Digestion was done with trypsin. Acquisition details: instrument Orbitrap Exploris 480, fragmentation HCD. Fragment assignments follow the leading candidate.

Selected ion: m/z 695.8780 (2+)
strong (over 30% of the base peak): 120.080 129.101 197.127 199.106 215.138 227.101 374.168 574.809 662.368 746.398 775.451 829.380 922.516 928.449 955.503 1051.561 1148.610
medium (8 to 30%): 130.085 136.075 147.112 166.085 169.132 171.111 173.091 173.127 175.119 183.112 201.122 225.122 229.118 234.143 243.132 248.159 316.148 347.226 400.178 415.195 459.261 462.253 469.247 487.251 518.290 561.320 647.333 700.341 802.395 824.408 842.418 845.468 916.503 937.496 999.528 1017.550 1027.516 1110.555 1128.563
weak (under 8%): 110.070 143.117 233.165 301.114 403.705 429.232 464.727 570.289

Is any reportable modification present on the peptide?
Modifications to report: none.

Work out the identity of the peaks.
y1 +K at 147.112; y2 +S at 234.143; y3 +L at 347.226; y4 +D at 462.253; y5 +V at 561.320; y6 +T at 662.368; y7 +I at 775.451; y8 +F at 922.516; y9 +E at 1051.561; y10 +P at 1148.610; y10 2+ at 574.809; b2 +EL at 243.132; y1-H2O at 129.101; y1-NH3 at 130.085; b2-H2O at 225.122; a2 at 215.138; int. TVD at 316.148; int. PEF at 374.168; int. ITVD at 429.232; int. LPEF at 487.251; imm(F) at 120.080

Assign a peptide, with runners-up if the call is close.
ELPEFITVDLSK
Reliability: 99%
Probable co-eluting peptide: VPTPTGSTTILTAVVEGNVTK, charge 3, m/z 695.72; its peaks: b2 at 197.127; y2 at 248.159; y5 at 518.290; y6 at 647.333; y7 at 746.398; b9 at 842.418; y8 at 845.468; y9 at 916.503; b10 at 955.503; y10 at 1017.550